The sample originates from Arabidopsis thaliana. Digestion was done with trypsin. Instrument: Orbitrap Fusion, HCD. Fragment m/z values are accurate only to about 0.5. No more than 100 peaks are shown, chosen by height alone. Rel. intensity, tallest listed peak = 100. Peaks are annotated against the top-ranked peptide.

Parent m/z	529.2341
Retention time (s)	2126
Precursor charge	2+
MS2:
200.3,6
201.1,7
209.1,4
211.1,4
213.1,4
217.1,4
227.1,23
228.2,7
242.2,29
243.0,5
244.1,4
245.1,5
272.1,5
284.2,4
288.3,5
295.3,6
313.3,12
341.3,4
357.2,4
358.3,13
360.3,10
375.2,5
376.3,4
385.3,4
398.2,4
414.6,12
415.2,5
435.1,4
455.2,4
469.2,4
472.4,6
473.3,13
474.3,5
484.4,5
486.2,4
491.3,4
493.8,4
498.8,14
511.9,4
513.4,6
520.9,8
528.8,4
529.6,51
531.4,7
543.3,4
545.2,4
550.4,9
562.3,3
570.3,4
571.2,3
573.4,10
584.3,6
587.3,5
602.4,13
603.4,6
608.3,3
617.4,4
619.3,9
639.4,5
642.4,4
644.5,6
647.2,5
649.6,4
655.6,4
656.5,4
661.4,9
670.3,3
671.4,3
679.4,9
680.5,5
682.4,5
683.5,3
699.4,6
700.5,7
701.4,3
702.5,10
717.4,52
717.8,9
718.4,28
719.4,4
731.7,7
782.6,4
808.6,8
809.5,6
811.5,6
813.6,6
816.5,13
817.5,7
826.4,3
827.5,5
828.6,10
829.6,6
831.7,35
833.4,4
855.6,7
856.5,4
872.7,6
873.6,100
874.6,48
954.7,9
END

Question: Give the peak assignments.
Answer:
- y2 +AH, 227.1
- y3 +M, 358.3
- y4 +D, 473.3
- y5 +E, 602.4
- y6 +D, 717.4
- y7 +V, 816.5
- y8 +G, 873.6
- b3 +ALG, 242.2
- b4 +V, 341.3
- b7 +DED, 700.5
- b8 +M, 831.7
- b7-H2O, 682.4
- a4, 313.3
- y4 isotope, 474.3
- y5 isotope, 603.4
- b7 isotope, 701.4
- y7 isotope, 817.5
- y8 isotope, 874.6

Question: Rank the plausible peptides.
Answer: ALGVDEDMAH
How sure: 99%